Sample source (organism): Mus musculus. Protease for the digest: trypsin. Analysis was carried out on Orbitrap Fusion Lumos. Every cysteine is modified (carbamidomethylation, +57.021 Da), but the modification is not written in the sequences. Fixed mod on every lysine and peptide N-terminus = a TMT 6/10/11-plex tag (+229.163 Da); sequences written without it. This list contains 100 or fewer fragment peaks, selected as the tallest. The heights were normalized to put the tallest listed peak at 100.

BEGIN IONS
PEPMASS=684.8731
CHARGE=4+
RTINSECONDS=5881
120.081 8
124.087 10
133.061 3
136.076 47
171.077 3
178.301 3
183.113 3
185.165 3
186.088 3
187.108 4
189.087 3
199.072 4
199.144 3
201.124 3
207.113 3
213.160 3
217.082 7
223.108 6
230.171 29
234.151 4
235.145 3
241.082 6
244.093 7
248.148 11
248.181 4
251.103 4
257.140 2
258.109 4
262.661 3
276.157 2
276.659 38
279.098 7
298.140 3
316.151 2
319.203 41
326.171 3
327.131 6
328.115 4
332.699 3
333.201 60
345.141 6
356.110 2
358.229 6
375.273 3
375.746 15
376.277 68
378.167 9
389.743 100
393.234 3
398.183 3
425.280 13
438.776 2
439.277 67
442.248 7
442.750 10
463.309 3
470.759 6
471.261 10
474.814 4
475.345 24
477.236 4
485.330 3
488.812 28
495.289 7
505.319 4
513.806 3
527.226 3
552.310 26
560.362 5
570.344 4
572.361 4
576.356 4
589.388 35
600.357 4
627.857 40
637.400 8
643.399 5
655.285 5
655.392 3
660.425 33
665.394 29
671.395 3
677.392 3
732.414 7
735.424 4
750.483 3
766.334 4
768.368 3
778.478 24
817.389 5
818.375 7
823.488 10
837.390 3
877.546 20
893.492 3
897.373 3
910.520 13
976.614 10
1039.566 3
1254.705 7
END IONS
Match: GAHGIIVVYDVTDQESYANVK, high, 99%
Mods: only the fixed ones
Elemental formula: C117[13C]8H196N28[15N]2O38
Calculated monoisotopic mass: 2735.4536 Da
Error: +3.5 ppm
Protein match: Ras-related protein Rab-1B (Rab1b, Q9D1G1)
Protein positions: 80-100
Protein's organism: Mus musculus
Precursor neutral mass: 2735.463 Da
Annotation:
376.277: y1 +K
475.345: y2 +V
589.388: y3 +N
660.425: y4 +A
823.488: y5 +Y
910.520: y6 +S
1039.566: y7 +E
358.229: b2 +GA
495.289: b3 +H
248.148: b3^2+
552.310: b4 +G
276.659: b4^2+
665.394: b5 +I
333.201: b5^2+
778.478: b6 +I
389.743: b6^2+
877.546: b7 +V
439.277: b7^2+
976.614: b8 +V
488.812: b8^2+
570.344: b9^2+ +Y
1254.705: b10 +D
627.857: b10^2+
677.392: b11^2+ +V
572.361: y3-NH3
643.399: y4-NH3
893.492: y6-NH3
637.400: a5
750.483: a6
183.113: int VT-H2O
185.165: int IV-CO
186.088: int AN
189.087: int TD-CO
199.072: int TD-H2O
199.144: int VV
201.124: int VT
213.160: int IV
217.082: int TD
223.108: int SY-CO
244.093: int DQ
251.103: int SY
258.109: int QE
279.098: int YD
298.140: int DVT-H2O
316.151: int DVT
327.131: int TDQ-H2O
345.141: int TDQ
378.167: int VYD
477.236: int VVYD
136.076: imm. Y
230.171: tag ion